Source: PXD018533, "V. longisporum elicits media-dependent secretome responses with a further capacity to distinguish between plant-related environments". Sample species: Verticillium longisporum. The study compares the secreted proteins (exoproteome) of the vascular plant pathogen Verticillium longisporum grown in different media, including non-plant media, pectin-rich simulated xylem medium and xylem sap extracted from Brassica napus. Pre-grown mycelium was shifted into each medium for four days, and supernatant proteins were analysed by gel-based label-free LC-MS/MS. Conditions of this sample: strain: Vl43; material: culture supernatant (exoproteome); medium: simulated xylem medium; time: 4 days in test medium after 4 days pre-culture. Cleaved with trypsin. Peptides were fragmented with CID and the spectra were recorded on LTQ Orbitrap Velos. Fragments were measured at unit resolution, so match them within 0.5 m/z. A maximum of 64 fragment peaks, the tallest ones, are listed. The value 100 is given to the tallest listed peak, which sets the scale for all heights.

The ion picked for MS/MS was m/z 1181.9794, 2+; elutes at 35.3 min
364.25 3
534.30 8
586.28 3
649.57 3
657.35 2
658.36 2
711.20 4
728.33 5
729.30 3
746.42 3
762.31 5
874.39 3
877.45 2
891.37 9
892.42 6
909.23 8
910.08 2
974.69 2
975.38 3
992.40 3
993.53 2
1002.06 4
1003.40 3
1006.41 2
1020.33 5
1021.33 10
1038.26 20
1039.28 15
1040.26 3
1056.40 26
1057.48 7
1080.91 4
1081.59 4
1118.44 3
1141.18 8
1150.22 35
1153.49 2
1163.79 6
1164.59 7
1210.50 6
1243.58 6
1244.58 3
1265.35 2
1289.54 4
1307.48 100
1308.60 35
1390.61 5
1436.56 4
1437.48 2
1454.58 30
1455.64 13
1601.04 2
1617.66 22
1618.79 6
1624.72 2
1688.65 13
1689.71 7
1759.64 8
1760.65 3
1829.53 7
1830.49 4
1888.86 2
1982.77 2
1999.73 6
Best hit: SDGTNEAAYM[+15.9949]PGM[+15.9949]EDLDGIGC[+57.0215]K
Chance of being right: 99%
Modifications: oxidation on M10, oxidation on M13 and carbamidomethylation on C21; Precursor mass error: +1.8 ppm; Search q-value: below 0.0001; Measured neutral mass: 2361.944 Da; Stretches of unproven order: S1-D2, G3-T4, P11-M13, L16-D17, G18-I19, G20-K22
Annotation: {"364.25": "y3", "534.30": "y5", "762.31": "y7", "877.45": "y8", "1006.41": "y9", "1307.48": "y12", "1454.58": "y13", "1617.66": "y14", "1688.65": "y15", "1759.64": "y16", "1888.86": "y17", "1002.06": "y18++", "1080.91": "y20++", "746.42": "b8", "909.23": "b9", "1056.40": "b10", "1829.53": "b17", "1999.73": "b19", "1289.54": "y12-H2O", "1436.56": "y13-H2O", "586.28": "b6-H2O", "657.35": "b7-H2O", "658.36": "b7-NH3", "728.33": "b8-H2O", "891.37": "b9-H2O", "1038.26": "b10-H2O", "1982.77": "b19-NH3", "910.08": "b9 13C", "1057.48": "b10 13C", "1308.60": "y12 13C", "1455.64": "y13 13C", "1618.79": "y14 13C", "1689.71": "y15 13C", "1760.65": "y16 13C", "1830.49": "b17 13C"}